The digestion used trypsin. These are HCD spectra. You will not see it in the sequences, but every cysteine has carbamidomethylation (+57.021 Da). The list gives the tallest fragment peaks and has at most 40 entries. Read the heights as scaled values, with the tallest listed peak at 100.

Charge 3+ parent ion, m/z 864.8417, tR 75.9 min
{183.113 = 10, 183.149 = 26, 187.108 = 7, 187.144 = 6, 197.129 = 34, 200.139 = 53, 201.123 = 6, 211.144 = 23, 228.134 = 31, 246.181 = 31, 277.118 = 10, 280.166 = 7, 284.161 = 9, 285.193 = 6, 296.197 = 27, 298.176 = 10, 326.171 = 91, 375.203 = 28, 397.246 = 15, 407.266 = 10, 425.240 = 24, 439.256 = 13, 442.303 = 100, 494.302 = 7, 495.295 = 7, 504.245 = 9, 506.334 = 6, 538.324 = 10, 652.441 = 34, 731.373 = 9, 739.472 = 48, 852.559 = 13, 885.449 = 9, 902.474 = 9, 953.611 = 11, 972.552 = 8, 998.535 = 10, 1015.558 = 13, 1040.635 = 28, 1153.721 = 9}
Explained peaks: no assignments
Possible sequences: no peptide assigned
Precursor neutral mass: 2591.503 Da